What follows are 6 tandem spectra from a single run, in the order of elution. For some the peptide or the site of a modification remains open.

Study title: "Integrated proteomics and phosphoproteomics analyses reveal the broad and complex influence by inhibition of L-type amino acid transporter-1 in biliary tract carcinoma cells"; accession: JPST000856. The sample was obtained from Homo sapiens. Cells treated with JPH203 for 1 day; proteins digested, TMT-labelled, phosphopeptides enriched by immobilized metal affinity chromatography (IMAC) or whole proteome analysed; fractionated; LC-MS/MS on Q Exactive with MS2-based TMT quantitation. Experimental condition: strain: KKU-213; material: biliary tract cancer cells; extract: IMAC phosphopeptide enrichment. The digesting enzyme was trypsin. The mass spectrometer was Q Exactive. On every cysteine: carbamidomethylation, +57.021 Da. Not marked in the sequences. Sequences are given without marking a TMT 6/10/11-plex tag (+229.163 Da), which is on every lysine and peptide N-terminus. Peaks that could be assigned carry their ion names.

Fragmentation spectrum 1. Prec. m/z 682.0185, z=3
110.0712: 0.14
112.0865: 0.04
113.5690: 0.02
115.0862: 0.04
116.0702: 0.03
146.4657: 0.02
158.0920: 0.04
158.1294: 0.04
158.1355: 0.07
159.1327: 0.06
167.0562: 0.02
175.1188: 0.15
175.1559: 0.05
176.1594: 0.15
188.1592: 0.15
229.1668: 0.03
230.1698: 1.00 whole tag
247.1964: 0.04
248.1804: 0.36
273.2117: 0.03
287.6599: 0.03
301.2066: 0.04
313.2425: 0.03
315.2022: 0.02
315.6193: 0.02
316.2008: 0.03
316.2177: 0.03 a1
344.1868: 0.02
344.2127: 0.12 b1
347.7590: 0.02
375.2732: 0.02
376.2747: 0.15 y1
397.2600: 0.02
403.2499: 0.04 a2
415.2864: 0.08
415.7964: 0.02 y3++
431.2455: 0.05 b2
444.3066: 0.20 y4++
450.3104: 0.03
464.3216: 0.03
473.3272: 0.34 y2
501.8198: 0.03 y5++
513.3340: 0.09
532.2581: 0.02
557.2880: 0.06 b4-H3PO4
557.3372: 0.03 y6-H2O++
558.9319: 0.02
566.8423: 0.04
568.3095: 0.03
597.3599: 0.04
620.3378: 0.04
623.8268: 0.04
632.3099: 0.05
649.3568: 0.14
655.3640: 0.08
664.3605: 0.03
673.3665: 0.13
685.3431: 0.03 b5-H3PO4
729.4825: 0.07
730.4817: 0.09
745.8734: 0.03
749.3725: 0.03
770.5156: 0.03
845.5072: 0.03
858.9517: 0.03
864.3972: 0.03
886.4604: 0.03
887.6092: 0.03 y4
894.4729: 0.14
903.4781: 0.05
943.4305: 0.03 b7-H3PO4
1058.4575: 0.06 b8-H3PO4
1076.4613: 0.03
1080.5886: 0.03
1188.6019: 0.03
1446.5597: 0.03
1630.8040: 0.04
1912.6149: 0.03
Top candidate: NSGS(+79.97)QEEDGKPK via the M+1 peak [confident, 98%]
Mods: phosphorylation on S4
Monoisotopic mass: 2042.0290 Da
Matched intensity: 39%
Protein: Zinc finger CCCH domain-containing protein 8 (ZC3H8, Q8N5P1)
Organism: Homo sapiens
Residues whose order the peaks leave open: G3-E7

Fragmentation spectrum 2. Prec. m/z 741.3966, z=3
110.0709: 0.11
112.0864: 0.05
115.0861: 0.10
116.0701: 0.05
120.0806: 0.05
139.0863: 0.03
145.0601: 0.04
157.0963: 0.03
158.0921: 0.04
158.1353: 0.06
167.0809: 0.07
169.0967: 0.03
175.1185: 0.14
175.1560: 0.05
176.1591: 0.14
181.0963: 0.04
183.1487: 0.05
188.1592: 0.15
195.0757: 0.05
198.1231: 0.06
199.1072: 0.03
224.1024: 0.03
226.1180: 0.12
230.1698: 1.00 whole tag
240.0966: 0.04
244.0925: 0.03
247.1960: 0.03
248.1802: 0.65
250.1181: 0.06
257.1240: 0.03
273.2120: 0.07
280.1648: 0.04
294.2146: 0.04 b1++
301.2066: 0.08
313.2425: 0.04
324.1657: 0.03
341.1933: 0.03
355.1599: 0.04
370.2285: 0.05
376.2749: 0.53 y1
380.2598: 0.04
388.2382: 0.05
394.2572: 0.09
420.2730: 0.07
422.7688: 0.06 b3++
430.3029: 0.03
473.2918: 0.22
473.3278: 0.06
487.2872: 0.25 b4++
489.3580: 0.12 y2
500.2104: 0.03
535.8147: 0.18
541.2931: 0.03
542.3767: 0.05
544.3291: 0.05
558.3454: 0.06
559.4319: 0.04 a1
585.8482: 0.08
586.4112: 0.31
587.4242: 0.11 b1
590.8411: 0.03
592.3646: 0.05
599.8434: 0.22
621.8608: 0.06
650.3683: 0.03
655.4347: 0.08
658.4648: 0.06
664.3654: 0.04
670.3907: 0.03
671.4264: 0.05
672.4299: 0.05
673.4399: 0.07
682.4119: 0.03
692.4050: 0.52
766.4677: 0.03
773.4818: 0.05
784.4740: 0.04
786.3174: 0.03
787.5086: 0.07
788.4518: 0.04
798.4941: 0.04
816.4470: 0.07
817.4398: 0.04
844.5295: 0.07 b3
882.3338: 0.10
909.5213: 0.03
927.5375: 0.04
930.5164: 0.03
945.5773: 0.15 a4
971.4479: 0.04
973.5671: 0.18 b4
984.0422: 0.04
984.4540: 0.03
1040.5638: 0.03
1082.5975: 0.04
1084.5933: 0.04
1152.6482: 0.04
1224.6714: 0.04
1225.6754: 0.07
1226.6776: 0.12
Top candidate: KQEELM(+15.99)QQY(+79.97)LK via the M+1 peak [tentative, 50%] / KQEELM(+15.99)Q(+0.98)QY(+79.97)LK [doubtful, 25%] / KQEELM(+15.99)QQ(+0.98)Y(+79.97)LK [doubtful, 20%]
Protein: Corepressor interacting with RBPJ 1 (CIR1, Q86X95)
Organism: Homo sapiens

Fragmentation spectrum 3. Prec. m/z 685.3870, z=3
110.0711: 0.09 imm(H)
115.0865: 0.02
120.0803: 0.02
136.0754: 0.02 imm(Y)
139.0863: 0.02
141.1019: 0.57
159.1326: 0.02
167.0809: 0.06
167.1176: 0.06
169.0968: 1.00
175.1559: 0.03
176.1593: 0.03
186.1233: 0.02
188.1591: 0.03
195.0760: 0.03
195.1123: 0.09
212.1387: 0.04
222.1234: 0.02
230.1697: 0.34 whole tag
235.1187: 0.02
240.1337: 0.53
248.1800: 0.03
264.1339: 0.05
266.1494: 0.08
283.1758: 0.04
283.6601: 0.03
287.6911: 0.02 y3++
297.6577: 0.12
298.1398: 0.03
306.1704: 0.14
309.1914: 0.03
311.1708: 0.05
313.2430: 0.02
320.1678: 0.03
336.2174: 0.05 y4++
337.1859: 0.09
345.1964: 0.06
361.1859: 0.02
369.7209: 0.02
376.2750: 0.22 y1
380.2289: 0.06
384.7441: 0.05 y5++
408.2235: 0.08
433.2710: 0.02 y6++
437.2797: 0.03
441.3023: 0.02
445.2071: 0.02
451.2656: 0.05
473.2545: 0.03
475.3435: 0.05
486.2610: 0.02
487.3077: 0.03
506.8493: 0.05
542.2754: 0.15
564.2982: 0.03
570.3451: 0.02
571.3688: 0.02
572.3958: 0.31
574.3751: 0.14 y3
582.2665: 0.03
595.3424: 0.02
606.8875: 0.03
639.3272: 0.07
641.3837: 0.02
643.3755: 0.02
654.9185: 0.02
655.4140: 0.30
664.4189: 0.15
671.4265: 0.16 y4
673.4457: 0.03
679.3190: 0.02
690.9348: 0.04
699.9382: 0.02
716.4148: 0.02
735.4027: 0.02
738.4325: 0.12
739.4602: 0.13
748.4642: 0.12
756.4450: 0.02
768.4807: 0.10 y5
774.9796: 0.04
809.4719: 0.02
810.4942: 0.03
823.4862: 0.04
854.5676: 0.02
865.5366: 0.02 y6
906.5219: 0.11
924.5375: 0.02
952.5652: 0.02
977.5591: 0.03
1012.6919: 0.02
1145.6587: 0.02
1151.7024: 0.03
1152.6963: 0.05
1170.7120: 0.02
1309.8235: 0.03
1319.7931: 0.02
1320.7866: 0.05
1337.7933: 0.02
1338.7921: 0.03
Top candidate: PSPPPSYHPPPPPTK [tentative, 40%]

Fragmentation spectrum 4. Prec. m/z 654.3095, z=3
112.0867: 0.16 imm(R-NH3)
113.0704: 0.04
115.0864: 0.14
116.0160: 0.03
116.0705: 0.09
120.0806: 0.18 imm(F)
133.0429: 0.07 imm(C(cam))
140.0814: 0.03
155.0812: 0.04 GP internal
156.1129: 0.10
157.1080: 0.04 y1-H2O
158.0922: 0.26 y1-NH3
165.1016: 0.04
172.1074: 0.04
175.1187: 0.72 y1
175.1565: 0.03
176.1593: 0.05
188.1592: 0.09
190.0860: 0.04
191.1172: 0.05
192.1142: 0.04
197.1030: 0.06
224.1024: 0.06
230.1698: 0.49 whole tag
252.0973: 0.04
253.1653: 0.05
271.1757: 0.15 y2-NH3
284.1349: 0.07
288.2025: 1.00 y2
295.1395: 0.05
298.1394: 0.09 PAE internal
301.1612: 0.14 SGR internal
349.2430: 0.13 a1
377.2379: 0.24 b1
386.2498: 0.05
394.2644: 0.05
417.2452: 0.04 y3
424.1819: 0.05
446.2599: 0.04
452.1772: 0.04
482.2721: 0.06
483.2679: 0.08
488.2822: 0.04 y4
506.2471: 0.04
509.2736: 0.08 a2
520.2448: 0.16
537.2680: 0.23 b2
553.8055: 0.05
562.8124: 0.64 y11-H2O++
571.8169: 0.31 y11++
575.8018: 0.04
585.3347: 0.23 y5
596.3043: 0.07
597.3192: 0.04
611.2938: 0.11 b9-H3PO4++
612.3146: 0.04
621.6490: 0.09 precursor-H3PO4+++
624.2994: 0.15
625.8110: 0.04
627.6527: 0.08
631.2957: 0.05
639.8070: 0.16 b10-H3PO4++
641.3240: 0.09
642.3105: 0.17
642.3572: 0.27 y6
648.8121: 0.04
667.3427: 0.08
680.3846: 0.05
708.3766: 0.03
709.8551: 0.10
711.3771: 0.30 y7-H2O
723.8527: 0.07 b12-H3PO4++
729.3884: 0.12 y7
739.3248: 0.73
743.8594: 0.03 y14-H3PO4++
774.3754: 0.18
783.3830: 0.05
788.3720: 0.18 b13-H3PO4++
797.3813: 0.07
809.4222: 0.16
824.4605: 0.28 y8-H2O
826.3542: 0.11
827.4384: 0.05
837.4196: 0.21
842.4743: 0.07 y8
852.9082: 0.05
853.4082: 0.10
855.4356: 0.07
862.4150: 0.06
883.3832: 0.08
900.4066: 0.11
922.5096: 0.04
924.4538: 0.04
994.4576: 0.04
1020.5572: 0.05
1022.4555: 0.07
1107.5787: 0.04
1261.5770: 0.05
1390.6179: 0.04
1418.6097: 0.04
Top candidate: FCS(+79.97)N(+0.98)SGRLSGPAELR [fairly confident, 90%]
Mods: phosphorylation on S3 and deamidation on N4
Monoisotopic mass: 1959.9077 Da
Matched intensity: 57%
Protein: Melanoma inhibitory activity protein 2 (MIA2, Q96PC5)
Organism: Homo sapiens
Residues whose order the peaks leave open: S3-N4, S5-R7

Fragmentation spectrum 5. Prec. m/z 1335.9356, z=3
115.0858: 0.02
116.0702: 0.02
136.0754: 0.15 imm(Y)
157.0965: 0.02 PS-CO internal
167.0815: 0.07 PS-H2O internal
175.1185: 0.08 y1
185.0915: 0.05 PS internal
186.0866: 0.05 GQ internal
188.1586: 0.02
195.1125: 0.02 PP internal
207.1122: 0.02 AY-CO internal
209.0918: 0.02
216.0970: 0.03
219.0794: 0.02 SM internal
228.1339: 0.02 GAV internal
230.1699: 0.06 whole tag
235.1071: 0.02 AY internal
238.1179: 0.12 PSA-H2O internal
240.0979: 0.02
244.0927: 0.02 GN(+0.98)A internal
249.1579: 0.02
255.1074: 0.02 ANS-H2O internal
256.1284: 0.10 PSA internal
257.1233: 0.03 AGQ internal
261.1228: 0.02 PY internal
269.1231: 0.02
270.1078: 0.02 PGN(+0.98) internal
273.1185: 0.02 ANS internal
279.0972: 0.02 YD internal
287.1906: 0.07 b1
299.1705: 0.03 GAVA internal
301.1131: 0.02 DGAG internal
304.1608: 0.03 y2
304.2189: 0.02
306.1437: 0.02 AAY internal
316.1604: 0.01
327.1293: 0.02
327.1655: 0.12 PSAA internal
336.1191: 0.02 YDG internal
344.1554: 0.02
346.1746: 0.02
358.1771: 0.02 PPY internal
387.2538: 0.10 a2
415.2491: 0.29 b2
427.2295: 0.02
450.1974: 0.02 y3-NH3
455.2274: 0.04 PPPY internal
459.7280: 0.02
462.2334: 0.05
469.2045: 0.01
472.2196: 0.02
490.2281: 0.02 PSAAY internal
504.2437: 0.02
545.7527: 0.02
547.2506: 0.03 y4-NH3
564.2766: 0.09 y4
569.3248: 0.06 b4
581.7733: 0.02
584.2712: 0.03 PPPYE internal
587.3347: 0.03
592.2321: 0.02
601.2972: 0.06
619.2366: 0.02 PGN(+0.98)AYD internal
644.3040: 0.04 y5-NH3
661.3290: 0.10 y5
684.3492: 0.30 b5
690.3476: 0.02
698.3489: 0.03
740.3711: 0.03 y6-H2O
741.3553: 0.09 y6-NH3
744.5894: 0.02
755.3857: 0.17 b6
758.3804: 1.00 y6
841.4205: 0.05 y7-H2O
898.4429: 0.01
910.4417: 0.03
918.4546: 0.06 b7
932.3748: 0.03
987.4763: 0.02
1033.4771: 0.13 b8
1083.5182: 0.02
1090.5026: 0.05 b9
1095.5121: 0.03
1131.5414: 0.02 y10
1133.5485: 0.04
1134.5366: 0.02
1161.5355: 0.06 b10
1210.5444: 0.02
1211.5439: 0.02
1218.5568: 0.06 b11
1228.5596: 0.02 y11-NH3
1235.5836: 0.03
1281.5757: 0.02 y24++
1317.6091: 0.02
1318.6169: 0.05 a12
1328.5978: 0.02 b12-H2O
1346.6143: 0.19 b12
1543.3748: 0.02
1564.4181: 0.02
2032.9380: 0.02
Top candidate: GQPGN(+0.98)AYDGAGQPSAAYLSMS(+79.97)QGAVANANSTPPPYER via the M+1 peak [fairly confident, 90%]
Mods: deamidation on N5 and phosphorylation on S21
Monoisotopic mass: 4003.7887 Da
Matched intensity: 83%
Protein: RNA-binding protein 14 (RBM14, Q96PK6)
Organism: Homo sapiens
Residues whose order the peaks leave open: P3-G4, S14-N27, A28-T31, P34-Y35

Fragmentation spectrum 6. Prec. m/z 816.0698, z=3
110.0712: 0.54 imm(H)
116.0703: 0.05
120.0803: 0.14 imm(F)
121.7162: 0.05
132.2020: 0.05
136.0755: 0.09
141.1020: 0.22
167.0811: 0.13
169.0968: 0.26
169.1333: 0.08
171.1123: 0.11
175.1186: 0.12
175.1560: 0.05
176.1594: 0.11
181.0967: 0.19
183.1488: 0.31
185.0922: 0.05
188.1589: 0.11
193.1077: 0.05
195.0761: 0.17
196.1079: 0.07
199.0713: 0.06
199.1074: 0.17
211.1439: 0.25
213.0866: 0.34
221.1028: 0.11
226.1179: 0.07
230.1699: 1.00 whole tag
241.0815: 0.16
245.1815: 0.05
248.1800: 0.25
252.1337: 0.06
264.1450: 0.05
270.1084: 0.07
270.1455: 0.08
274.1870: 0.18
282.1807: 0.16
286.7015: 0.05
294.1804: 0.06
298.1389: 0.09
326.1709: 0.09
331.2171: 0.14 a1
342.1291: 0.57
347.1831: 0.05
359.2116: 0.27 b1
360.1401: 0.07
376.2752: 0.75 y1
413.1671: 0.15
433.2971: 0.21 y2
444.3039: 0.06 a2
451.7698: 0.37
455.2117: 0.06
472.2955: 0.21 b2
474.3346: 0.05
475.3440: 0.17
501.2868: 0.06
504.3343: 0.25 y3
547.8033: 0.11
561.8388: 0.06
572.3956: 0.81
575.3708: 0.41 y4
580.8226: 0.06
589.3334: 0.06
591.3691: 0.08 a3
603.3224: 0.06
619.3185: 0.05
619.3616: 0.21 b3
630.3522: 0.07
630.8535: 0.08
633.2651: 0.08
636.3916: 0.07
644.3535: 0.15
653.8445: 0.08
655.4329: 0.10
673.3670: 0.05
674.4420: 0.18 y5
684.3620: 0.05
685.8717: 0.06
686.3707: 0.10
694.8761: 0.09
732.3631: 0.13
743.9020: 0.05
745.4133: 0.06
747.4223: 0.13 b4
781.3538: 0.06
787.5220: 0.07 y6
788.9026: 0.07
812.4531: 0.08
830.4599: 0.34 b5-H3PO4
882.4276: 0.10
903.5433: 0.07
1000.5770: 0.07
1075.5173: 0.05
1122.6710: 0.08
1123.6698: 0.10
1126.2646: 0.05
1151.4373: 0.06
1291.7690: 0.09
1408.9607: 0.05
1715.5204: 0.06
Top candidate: ELFQT(+79.97)PGHT(+79.97)EELVAAGK via the M+1 peak [confident, 99%]
Mods: phosphorylation on T5 and phosphorylation on T9
Monoisotopic mass: 2444.1796 Da
Matched intensity: 34%
Protein: Proliferation marker protein Ki-67 (MKI67, P46013)
Organism: Homo sapiens
Residues whose order the peaks leave open: T5-E11